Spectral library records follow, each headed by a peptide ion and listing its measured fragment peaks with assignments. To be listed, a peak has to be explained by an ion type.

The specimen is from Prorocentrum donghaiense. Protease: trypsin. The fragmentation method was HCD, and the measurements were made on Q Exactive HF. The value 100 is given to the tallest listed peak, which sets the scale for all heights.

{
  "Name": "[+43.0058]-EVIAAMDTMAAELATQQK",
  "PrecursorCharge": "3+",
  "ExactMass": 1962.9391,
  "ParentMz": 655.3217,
  "x": [101.0710,102.0551,104.0530,129.1021,130.0861,145.0602,147.1123,173.0554,244.1293,256.1654,258.1445,272.1234,275.1715,284.1954,348.1197,385.2077,386.2049,419.1563,456.2438,504.2781,527.2844,575.3112,688.3983,817.4351,888.4783,942.4868,959.5157,1090.5466,1191.5978],
  "i": [15.2,47.4,48.8,47.0,25.2,25.5,36.3,100.0,10.2,7.6,12.8,69.0,7.7,4.7,3.5,24.6,12.5,4.3,14.2,20.9,8.3,25.6,15.6,10.2,14.9,3.8,17.3,5.0,4.1],
  "annotation": ["imm. Q","imm. E","imm. M","y1-H2O","y1-NH3","a1","y1","b1","a2","IAA internal","y2-NH3","b2","y2","VIA internal","MDT internal","b3","y3-NH3","AMDT internal","b4","y4","b5","y5","y6","y7","y8","y9-NH3","y9","y10","y11"]
}
Assignment confidence: 90%

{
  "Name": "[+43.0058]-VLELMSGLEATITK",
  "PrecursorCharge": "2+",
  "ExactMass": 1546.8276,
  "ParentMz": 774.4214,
  "x": [104.0529,115.0865,129.1017,143.0815,147.1131,248.1598,256.1644,356.2154,385.2067,462.2880,498.2900,533.3311,832.4739,919.5072,1050.5472,1163.6285],
  "i": [8.0,24.6,9.8,42.6,11.1,24.8,61.9,9.1,100.0,5.9,30.2,19.5,24.6,27.8,30.3,6.7],
  "annotation": ["imm. M","a1","y1-H2O","b1","y1","y2","b2","LEL internal","b3","y4","b4","y5","y8","y9","y10","y11"]
}
Assignment confidence: 85%

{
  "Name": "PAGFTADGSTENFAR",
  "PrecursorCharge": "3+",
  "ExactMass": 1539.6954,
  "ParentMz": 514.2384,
  "x": [102.0553,120.0808,141.1019,158.0923,169.0969,175.1184,226.1181,244.0928,246.1558,345.1921,373.1863,393.2207,456.2234,474.2329,490.2352,507.2668,527.2584,545.2725,619.2887,636.3094,737.3546,881.4135],
  "i": [29.9,100.0,61.5,20.4,47.6,97.6,51.6,15.5,34.6,33.9,23.3,28.3,29.9,23.9,14.7,97.9,16.8,8.7,7.5,59.0,45.7,7.6],
  "annotation": ["imm. E","imm. F","a2","y1-NH3","b2","y1","b3","ADG internal","y2","a4","b4","y3","b5-H2O","b5","y4-NH3","y4","b6-H2O","b6","y5-NH3","y5","y6","y8"]
}
Assignment confidence: 99%